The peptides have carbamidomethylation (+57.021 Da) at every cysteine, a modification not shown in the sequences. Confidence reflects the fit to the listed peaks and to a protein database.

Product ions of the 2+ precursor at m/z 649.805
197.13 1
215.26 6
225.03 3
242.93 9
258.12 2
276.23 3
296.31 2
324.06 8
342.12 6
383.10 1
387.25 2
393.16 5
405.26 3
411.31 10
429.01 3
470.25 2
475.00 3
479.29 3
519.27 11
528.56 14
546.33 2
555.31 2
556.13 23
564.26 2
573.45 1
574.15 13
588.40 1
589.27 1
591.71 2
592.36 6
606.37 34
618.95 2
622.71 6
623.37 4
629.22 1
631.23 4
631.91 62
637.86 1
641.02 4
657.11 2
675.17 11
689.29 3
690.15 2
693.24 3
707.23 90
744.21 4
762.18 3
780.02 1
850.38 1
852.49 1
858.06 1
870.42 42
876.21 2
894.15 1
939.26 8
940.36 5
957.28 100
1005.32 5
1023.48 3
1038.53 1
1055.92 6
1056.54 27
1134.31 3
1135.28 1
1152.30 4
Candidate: ELVSYTSNEEK
Confidence: 0.99
Mods: none | Elemental formula: C55H87N13O23 | Share of listed intensity explained: 69% | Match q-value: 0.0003 | Neutral mass: 1297.595 Da | Residues whose order the peaks leave open: E1-L2, E10-K11
Assignments: [(215.26, "a2"), (225.03, "b2-H2O"), (242.93, "b2"), (276.23, "y2"), (342.12, "b3"), (405.26, "y3"), (411.31, "b4-H2O"), (479.29, "y8 2+"), (519.27, "y4"), (528.56, "y9 2+"), (564.26, "a5"), (574.15, "b5-H2O"), (592.36, "b5"), (606.37, "y5"), (641.02, "parent-H2O 2+"), (675.17, "b6-H2O"), (689.29, "y6-H2O"), (690.15, "y6-H2O iso1"), (693.24, "b6"), (707.23, "y6"), (870.42, "y7"), (939.26, "y8-H2O"), (957.28, "y8"), (1023.48, "b9"), (1056.54, "y9")]

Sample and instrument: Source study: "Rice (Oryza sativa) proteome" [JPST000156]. Sample from Oryza sativa. Sample details: material: undifferentiated cultured cells; extract: tryptic digest; fraction: IEF fraction 1. The peptides result from digestion with trypsin. MS/MS acquired on LTQ Orbitrap. Expect fragment mass errors of up to 0.5 m/z.